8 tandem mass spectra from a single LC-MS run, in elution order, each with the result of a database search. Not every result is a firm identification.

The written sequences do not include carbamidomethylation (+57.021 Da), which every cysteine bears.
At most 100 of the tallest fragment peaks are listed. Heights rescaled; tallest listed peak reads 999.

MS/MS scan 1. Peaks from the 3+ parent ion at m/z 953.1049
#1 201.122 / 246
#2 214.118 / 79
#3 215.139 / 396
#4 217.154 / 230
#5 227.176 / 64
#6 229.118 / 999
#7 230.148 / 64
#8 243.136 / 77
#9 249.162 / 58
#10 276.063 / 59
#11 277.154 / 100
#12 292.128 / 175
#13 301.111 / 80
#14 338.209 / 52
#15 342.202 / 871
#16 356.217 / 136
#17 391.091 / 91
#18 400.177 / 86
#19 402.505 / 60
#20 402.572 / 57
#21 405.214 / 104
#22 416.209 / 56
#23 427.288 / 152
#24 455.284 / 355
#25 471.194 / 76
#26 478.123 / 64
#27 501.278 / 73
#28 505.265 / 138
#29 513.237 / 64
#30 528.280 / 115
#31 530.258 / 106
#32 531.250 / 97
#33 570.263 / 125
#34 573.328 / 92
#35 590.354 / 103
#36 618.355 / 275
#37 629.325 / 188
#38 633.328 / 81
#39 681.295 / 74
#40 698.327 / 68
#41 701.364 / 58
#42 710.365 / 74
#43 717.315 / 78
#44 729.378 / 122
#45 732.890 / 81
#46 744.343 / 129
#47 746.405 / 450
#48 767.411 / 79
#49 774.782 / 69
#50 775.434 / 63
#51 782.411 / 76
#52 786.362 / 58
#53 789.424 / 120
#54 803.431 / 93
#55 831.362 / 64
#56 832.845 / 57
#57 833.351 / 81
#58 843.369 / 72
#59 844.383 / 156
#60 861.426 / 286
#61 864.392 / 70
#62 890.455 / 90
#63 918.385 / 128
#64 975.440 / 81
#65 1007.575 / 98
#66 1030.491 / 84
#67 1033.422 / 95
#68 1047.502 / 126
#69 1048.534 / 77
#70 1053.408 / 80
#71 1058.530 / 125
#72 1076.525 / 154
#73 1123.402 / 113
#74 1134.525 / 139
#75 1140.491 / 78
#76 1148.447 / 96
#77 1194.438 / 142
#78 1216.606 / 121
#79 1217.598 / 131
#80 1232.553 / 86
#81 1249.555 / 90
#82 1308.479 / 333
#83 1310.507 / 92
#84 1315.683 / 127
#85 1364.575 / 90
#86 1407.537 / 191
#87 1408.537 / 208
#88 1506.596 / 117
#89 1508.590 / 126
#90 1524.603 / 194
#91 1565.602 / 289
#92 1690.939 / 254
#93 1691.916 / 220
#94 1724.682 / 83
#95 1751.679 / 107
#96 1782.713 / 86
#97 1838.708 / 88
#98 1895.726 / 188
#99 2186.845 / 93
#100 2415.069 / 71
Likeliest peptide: VEILYQGSWGTVCDDSWDTKDANVV, 99%
Modified residues: only the fixed ones
Precursor error: +0.6 ppm
Bonds covered: 15 of 24
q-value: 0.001
Source protein: Scavenger receptor cysteine-rich domain-containing protein DMBT1 (Dmbt1, Q60997)
Protein positions: 893-917
Marked peaks: 201.122 [a2] | 214.118 [int(NV)] | 217.154 [y2] | 227.176 [int(IL)] | 229.118 [b2] | 230.148 [int(TK)] | 276.063 [int(CD)] | 277.154 [int(LY)] | 292.128 [int(YQ)] | 301.111 [int(DAN)] | 342.202 [b3] | 356.217 [int(EIL)] | 391.091 [int(CDD)] | 405.214 [int(LYQ)] | 416.209 [int(TKDA)] | 427.288 [a4] | 455.284 [b4] | 478.123 [int(CDDS)] | 531.250 [int(WDTK)] | 590.354 [a5] | 618.355 [b5] | 729.378 [b6-NH3] | 746.405 [b6] | 775.434 [a7] | 803.431 [b7] | 861.426 [y8] | 890.455 [b8] | 1030.491 [y9-NH3] | 1047.502 [y9] | 1048.534 [a9] | 1058.530 [b9-H2O] | 1076.525 [b9] | 1134.525 [y10] | 1216.606 [b11-H2O] | 1217.598 [b11-NH3] | 1232.553 [y11-NH3] | 1249.555 [y11] | 1315.683 [b12-H2O] | 1364.575 [y12] | 1506.596 [y13-H2O] | 1524.603 [y13]

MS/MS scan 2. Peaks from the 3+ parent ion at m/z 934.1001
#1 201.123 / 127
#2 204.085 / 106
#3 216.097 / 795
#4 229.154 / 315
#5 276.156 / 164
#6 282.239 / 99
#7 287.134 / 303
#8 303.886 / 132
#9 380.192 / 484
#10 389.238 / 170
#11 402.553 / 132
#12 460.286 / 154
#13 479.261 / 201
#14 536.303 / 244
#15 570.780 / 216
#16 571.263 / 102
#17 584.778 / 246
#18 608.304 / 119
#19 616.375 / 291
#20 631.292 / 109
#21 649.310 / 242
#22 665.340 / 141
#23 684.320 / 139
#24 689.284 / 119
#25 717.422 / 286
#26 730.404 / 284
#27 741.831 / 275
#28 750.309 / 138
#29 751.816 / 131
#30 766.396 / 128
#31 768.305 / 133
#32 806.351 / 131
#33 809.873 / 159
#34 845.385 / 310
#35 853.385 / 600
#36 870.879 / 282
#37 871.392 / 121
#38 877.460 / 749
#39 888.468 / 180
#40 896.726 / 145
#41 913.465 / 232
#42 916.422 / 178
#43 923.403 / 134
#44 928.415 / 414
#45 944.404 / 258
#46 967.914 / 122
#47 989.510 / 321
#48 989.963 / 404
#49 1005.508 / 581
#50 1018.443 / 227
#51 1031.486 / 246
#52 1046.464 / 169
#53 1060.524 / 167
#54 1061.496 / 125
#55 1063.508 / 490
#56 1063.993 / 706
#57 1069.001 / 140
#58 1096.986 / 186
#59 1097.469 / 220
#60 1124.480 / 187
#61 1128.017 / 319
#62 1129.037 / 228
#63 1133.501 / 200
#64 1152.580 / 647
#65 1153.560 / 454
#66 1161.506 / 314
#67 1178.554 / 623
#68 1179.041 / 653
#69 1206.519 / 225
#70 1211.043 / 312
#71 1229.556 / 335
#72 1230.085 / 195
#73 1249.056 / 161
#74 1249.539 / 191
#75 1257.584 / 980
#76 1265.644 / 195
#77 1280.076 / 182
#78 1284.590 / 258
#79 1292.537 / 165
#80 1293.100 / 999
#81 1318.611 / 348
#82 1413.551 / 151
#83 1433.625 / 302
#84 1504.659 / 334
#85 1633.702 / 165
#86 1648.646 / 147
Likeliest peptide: SQAGTTEFFDVSNELFQCTGVSVVR with a sodium ion in place of a proton (+21.982 Da); the site is not settled, 90%
Marked peaks: 216.097 [b2] | 287.134 [b3] | 460.286 [y4] | 616.375 [y6] | 717.422 [y7] | 877.460 [y8] | 916.422 [y16(2+)] | 928.415 [precursor-NH3(3+)] | 989.963 [y17(2+)] | 1005.508 [y9] | 1063.508 [y18(2+)] | 1128.017 [y19(2+)] | 1152.580 [y10] | 1178.554 [y20(2+)] | 1249.056 [y22-NH3(2+)] | 1257.584 [y22(2+)] | 1284.590 [y23-NH3(2+)] | 1292.537 [b12] | 1293.100 [y23(2+)]

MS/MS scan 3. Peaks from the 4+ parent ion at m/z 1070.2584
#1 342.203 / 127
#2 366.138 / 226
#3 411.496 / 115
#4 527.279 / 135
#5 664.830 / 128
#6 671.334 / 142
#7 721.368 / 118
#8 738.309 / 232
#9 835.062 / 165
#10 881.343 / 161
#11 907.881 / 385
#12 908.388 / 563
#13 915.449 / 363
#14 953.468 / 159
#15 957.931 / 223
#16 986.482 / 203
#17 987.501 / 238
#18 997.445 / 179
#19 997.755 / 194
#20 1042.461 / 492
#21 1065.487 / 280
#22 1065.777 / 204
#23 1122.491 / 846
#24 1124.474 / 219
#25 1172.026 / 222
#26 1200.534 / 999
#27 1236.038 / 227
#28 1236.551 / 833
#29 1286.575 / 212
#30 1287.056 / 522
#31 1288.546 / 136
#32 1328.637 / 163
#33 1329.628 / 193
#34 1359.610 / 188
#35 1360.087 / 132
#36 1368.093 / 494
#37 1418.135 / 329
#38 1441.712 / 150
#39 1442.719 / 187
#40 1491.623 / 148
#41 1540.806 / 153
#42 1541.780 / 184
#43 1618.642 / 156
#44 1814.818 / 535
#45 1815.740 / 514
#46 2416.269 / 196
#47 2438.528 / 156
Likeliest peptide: IMKGEADAVALDGGLVYTAGVCGLVPVMAERYDDESQCSK via the M+3 peak, 90%
Modified residues: only the fixed ones
Bonds covered: 14 of 39
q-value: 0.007
Marked peaks: 664.830 [b14(2+)] | 721.368 [b15(2+)] | 738.309 [y6] | 907.881 [y15(2+)] | 908.388 [y15(2+)+i] | 915.449 [b9] | 986.482 [b10] | 1042.461 [y18(2+)] | 1122.491 [y19(2+)] | 1172.026 [y20(2+)] | 1200.534 [y21(2+)] | 1236.038 [y22(2+)] | 1286.575 [y23(2+)] | 1328.637 [b14] | 1359.610 [y24-NH3(2+)] | 1368.093 [y24(2+)] | 1441.712 [b15] | 1442.719 [b15+i] | 1540.806 [b16] | 1618.642 [y13] | 1814.818 [y34-NH3(2+)]

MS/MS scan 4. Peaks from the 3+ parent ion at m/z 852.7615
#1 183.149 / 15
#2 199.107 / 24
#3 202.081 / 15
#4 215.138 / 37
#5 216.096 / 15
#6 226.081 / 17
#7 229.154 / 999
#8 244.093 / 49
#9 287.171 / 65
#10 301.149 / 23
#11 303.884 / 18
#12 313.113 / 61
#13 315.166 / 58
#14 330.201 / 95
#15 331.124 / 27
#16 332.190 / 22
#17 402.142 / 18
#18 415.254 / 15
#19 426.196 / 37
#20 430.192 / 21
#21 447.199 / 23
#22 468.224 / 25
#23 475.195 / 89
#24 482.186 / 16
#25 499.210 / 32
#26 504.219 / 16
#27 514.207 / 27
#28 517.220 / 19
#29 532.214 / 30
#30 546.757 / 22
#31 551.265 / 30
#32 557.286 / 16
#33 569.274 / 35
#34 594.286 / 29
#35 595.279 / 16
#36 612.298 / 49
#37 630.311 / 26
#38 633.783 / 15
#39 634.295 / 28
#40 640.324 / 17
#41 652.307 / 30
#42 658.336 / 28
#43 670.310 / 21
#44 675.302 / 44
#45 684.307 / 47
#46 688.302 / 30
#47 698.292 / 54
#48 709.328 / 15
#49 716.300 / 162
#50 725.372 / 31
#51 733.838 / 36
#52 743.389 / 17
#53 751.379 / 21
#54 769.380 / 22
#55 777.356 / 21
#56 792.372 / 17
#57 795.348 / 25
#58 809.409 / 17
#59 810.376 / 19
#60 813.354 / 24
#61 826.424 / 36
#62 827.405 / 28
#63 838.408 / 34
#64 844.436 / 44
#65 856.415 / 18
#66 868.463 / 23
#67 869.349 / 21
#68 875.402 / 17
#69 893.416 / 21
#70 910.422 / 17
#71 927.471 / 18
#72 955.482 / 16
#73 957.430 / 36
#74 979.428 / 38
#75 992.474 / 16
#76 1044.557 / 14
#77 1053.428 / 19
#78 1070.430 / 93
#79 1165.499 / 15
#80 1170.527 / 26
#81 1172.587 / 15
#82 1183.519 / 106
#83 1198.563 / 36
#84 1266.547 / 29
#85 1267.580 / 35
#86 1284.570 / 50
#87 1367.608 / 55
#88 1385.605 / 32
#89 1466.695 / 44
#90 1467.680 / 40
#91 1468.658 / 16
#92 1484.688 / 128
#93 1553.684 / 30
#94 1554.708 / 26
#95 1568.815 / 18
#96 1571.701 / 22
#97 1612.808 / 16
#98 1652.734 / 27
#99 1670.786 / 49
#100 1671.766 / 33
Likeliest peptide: SGGICGPSPPCITTVSVNESLLTPL, 99%
Modified residues: only the fixed ones
Precursor error: +0.6 ppm
Bonds covered: 15 of 24
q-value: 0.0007
Marked peaks: 199.107 [int(TP)] | 202.081 [b3] | 215.138 [int(IT)] | 216.096 [int(NE-CO)] | 226.081 [int(NE-H2O)] | 229.154 [y2] | 244.093 [int(NE)] | 287.171 [a4] | 301.149 [int(SVN)] | 313.113 [int(NES-H2O)] | 315.166 [b4] | 330.201 [y3] | 331.124 [int(NES)] | 402.142 [int(CGPS)] | 415.254 [int(ITTV)] | 430.192 [int(SVNE)] | 447.199 [a5] | 468.224 [int(PPCI)] | 475.195 [b5] | 504.219 [a6] | 514.207 [b6-H2O] | 532.214 [b6] | 569.274 [int(PPCIT)] | 652.307 [int(PSPPCI)] | 688.302 [a8] | 698.292 [b8-H2O] | 716.300 [b8] | 795.348 [b9-H2O] | 813.354 [b9] | 868.463 [y8-H2O] | 1070.430 [b11] | 1165.499 [b12-H2O] | 1183.519 [b12] | 1266.547 [b13-H2O] | 1284.570 [b13] | 1367.608 [b14-H2O] | 1385.605 [b14] | 1484.688 [b15] | 1553.684 [b16-H2O] | 1571.701 [b16] | 1670.786 [b17]

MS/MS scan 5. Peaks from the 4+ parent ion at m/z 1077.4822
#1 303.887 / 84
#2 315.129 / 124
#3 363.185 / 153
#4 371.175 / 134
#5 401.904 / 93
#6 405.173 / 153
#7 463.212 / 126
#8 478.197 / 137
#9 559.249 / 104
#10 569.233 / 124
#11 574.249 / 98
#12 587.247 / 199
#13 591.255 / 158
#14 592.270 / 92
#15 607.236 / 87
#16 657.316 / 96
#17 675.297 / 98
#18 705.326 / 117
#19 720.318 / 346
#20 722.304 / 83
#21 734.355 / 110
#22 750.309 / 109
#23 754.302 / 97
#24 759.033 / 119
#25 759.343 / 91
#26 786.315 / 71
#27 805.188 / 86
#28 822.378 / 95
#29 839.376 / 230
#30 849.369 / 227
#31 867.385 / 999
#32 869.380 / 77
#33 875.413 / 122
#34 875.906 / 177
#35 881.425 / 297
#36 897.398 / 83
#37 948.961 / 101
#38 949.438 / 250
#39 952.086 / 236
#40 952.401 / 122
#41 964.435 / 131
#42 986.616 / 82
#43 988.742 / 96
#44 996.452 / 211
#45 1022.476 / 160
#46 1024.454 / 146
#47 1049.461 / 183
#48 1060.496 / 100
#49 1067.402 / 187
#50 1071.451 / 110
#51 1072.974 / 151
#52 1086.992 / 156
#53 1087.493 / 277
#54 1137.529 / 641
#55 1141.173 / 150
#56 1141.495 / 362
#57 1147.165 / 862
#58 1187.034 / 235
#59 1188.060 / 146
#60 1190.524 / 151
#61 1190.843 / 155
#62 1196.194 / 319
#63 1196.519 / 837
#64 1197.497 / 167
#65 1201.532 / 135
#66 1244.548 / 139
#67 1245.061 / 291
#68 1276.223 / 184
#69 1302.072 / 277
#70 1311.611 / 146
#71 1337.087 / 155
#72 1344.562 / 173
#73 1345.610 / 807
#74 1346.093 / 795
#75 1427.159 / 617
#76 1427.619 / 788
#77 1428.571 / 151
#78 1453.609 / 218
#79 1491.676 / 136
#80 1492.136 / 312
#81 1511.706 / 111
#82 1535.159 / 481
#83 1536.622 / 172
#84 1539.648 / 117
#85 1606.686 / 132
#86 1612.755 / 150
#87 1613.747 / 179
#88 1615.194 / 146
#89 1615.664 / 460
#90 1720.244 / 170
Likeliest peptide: LYGEQEFPICSEYSDDVTEFFHTTVESVDFQKDSEK via the M+1 peak, 99%
Modified residues: only the fixed ones
Bonds covered: 24 of 35
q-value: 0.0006
Source protein: Serpin B12 (Serpinb12, Q9D7P9)
Protein positions: 136-171
Marked peaks: 315.129 [int(GEQ)] | 363.185 [y3] | 405.173 [int(QEF)] | 463.212 [b4] | 574.249 [b5-NH3] | 587.247 [int(PICSE)] | 720.318 [b6] | 734.355 [y6] | 750.309 [int(PICSEY)] | 849.369 [b7-H2O] | 867.385 [b7] | 875.413 [y15(2+)] | 881.425 [y7] | 897.398 [y23(3+)] | 948.961 [y16(2+)] | 964.435 [b8] | 996.452 [y8] | 1022.476 [y17(2+)] | 1060.496 [b9-NH3] | 1072.974 [precursor-NH3(4+)] | 1086.992 [y18(2+)] | 1087.493 [y18(2+)+i] | 1137.529 [y19(2+)] | 1147.165 [y29(3+)] | 1187.034 [y20(2+)] | 1196.194 [y30(3+)] | 1196.519 [y30(3+)+i] | 1244.548 [y21(2+)] | 1245.061 [y21(2+)+i] | 1302.072 [y22(2+)] | 1311.611 [y11] | 1337.087 [y23-NH3(2+)] | 1345.610 [y23(2+)] | 1427.159 [y24(2+)] | 1453.609 [b12] | 1491.676 [y25(2+)] | 1511.706 [y13] | 1535.159 [y26(2+)] | 1606.686 [y27-NH3(2+)] | 1612.755 [y14] | 1613.747 [y14+i] | 1615.194 [y27(2+)] | 1720.244 [y29(2+)]

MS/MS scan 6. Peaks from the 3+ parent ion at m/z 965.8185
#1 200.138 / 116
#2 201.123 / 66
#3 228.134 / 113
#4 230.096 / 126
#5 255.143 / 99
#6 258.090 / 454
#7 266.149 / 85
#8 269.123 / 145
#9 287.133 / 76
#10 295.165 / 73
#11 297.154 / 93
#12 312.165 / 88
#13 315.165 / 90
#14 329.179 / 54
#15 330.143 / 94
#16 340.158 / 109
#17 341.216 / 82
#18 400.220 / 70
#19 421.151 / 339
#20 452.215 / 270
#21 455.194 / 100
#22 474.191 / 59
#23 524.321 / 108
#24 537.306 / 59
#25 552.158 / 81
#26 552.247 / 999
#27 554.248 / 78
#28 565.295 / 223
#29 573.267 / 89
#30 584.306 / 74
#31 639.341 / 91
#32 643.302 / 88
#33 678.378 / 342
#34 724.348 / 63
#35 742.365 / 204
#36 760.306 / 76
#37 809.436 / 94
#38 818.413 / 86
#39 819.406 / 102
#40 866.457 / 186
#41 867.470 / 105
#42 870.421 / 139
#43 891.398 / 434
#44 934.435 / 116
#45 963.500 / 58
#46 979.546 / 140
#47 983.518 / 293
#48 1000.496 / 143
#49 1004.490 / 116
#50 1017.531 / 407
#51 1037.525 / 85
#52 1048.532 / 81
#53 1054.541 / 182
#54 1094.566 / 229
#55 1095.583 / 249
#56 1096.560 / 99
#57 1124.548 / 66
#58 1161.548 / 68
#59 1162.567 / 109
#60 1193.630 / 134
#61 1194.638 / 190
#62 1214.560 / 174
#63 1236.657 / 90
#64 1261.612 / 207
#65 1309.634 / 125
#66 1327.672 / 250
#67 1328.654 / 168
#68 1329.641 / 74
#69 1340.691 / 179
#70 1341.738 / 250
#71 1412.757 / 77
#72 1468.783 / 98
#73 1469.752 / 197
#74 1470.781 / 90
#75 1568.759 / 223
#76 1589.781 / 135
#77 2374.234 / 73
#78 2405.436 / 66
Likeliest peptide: SAQLGDAVQLACLPPAGEILPNGAPCYI, 99%
Modified residues: only the fixed ones
Precursor error: +1.0 ppm
Bonds covered: 14 of 27
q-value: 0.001
Marked peaks: 266.149 [int(PPA)] | 269.123 [b3-H2O] | 287.133 [b3] | 295.165 [y2] | 340.158 [int(PNGA)] | 341.216 [int(VQL)] | 400.220 [b4] | 421.151 [int(PCY)] | 452.215 [int(PPAGE)] | 455.194 [y3] | 552.247 [y4] | 554.248 [b6-H2O] | 565.295 [int(PPAGEI)] | 643.302 [b7] | 742.365 [b8] | 870.421 [b9] | 891.398 [y8] | 983.518 [b10] | 1004.490 [y9] | 1037.525 [b11-NH3] | 1054.541 [b11] | 1214.560 [b12] | 1309.634 [b13-H2O] | 1327.672 [b13] | 1568.759 [y15]

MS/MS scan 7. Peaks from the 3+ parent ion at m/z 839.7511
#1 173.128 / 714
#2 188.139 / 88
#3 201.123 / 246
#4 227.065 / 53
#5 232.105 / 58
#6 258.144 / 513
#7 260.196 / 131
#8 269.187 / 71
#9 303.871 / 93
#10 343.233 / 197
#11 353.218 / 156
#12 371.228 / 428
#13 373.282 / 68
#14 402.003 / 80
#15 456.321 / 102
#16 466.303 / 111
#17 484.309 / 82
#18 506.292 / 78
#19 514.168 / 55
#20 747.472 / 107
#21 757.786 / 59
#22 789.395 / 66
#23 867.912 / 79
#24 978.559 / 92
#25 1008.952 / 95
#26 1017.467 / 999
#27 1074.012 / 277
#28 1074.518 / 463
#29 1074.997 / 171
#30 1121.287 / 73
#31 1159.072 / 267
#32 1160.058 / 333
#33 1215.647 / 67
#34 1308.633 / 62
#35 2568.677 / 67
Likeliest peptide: SIGLLPSDFQEDSETEINFLLK plus a sodium ion in place of a proton (+21.982 Da), site not determined, 40%
Marked peaks: 173.128 [a2] | 201.123 [b2] | 258.144 [b3] | 260.196 [y2] | 343.233 [a4] | 353.218 [b4-H2O] | 371.228 [b4] | 373.282 [y3] | 456.321 [a5] | 466.303 [b5-H2O] | 484.309 [b5] | 747.472 [y6] | 867.912 [y14(2+)] | 1008.952 [y17-NH3(2+)] | 1017.467 [y17(2+)] | 1074.012 [y18(2+)] | 1074.518 [y18(2+)+i] | 1159.072 [y20(2+)]

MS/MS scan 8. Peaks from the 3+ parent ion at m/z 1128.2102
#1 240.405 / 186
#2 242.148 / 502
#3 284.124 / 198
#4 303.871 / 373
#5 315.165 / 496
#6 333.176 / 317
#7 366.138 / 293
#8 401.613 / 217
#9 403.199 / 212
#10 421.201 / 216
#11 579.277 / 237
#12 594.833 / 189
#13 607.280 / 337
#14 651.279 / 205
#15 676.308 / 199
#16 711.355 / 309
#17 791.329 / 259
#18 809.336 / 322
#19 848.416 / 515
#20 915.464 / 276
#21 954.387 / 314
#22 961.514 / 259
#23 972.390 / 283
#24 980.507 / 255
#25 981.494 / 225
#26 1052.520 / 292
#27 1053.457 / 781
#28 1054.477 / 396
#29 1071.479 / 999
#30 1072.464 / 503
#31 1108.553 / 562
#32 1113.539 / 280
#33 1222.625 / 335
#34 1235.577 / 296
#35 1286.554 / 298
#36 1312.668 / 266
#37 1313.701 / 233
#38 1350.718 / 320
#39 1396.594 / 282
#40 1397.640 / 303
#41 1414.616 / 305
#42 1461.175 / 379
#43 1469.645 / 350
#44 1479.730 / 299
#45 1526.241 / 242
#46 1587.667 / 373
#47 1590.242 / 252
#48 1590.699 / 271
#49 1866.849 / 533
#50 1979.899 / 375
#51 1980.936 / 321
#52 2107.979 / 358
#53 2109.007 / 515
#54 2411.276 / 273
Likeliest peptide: YGTVWSDYVGGTQGDLEEIFLHPGESVIQVS, 90%
Modified residues: none
Precursor error: +1.4 ppm
Bonds covered: 11 of 30
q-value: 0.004
Source protein: Zymogen granule membrane protein 16 (Zg16, Q8K0C5)
Protein positions: 68-98
Marked peaks: 315.165 [y3-H2O] | 333.176 [y3] | 403.199 [b4-H2O] | 421.201 [b4] | 607.280 [b5] | 676.308 [b6-H2O] | 791.329 [b7-H2O] | 809.336 [b7] | 915.464 [y9] | 954.387 [b8-H2O] | 972.390 [b8] | 1052.520 [y10] | 1053.457 [b9-H2O] | 1071.479 [b9] | 1286.554 [b12] | 1312.668 [y12] | 1396.594 [b13-H2O] | 1414.616 [b13]

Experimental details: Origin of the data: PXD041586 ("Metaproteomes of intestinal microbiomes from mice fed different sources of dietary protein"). Recorded for this sample: strain: C57BL/6J; material: feces; treatment: 20% casein protein diet. Protein cleavage by trypsin. MS instrument: Q Exactive HF | fragmentation: HCD.